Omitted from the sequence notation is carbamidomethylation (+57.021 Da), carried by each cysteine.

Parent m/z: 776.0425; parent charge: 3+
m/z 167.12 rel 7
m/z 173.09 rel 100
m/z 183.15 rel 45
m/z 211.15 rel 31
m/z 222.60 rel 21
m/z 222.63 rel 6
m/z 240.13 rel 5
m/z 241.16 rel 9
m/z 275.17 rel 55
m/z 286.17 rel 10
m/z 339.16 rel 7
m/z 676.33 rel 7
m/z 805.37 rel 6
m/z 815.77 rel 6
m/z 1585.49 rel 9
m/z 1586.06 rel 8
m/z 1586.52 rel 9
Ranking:
1) TALPPLEGRPSDASEEGTAGDGAK: 0.60
Observed mass: 2325.106 Da
Peak labels: [(173.09, "b2"), (183.15, "internal-LP-CO"), (211.15, "internal-LP"), (275.17, "y3"), (286.17, "b3"), (676.33, "y8"), (805.37, "y9")]

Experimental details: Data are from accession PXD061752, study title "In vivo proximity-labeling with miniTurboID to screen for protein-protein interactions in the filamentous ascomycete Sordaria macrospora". The sample under study is from Sordaria macrospora. Proximity labeling (BioID) with a smaller miniTurboID biotin ligase was tested in the filamentous fungus Sordaria macrospora, using the STRIPAK interactor SCI1 as bait. Strains expressing SCI1-TurboID, SCI1-miniTurboID (complementing a sci1 deletion) or free TurboID (control) were grown in three biological replicates, and biotinylated proteins were enriched and identified by label-free LC-MS. Sample conditions: material: mycelium, biotin affinity-enriched proteins; medium: Biomalt maize medium. Enzyme used for proteolysis: trypsin. The mass spectrometer used for acquisition was Q Exactive HF. Fragment m/z values are singly charged equivalents where a charge could be assigned, and as recorded otherwise.